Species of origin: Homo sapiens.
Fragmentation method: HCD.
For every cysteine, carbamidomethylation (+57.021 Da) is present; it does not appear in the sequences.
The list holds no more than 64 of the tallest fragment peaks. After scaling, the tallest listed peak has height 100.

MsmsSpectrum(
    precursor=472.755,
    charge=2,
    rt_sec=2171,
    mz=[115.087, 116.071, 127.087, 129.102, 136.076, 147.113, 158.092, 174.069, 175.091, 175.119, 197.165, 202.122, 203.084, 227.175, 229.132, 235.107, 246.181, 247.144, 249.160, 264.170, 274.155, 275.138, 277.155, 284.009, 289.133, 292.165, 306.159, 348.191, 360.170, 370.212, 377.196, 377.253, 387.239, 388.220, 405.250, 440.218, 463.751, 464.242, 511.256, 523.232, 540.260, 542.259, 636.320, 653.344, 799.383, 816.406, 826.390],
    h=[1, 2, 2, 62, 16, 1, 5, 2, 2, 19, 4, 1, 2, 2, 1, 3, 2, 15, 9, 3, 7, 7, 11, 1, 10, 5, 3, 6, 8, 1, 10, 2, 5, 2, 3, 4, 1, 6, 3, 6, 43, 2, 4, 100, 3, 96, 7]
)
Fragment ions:
y1 +R 175.119
y2 +M 306.159
y3 +A 377.196
y4 +Y 540.260
y5 +L 653.344
y6 +Y 816.406
b2 +KY 292.165
b3 +L 405.250
y1-NH3 158.092
y2-NH3 289.133
y3-NH3 360.170
y4-NH3 523.232
y5-NH3 636.320
y6-NH3 799.383
b2-H2O 274.155
b2-NH3 275.138
b3-H2O 387.239
b3-NH3 388.220
a2 264.170
a3 377.253
p-H2O++ 463.751
p-NH3++ 464.242
int AM-CO 175.091
int AM 203.084
int YA 235.107
int YL-CO 249.160
int YL 277.155
int LYA 348.191
int YLY 440.218
int YLYA 511.256
imm(Y) 136.076
Best hit: KYLYAMR (almost certain)
Modified residues: none
Monoisotopic mass: 943.4950 Da
Cleavages seen: 6 of 6
Protein match: Hexokinase-1 (HK1, P19367)
Position in protein: 24-30
Precursor neutral mass: 943.495 Da
Residues the ladder does not order: none